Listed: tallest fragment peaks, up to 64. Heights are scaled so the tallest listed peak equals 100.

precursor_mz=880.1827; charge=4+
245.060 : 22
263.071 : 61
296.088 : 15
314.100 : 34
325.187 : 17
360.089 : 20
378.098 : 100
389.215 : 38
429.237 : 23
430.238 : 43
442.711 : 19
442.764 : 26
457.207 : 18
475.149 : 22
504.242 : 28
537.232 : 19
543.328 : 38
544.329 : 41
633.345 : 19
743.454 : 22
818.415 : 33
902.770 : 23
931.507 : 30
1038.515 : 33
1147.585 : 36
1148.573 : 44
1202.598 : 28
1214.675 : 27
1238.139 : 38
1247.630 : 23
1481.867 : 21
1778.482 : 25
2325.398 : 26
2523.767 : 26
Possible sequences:
1. N[Deamidated]M[Oxidation]DPLNDNIATLLHQSSDKFVSELWKDVDR - 90%
Modified residues: deamidation on N1 and oxidation on M2; Mass error: +5.3 ppm; Share of listed intensity explained: 50%; Bond coverage: 9 of 29; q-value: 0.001; Species: Homo sapiens; Order not shown by the fragments: N1-M2, L5-L13, H14-V21, S22-E23, W25-K26, V28-R30
Assigned peaks: b3 (378.098), b2 (263.071), y3 (389.215), y9 (1147.585), b3-CH4SO (314.100), y6 (818.415), y17(2+) (1038.515), y7 (931.507), y4 (504.242), VSEL internal (429.237), b2-H2O (245.060), b4 (475.149), b3-H2O (360.089), LNDN internal (457.207), PLN internal (325.187)

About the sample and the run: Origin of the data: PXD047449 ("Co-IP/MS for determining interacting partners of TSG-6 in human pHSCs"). The biological source of the sample is Homo sapiens. Experimental condition: material: primary hepatic stellate cells; treatment: recombinant His-tagged TSG-6; time: 2 h; extract: anti-His tag co-immunoprecipitation. Protease: trypsin. Spectra were recorded on Orbitrap Fusion using HCD fragmentation.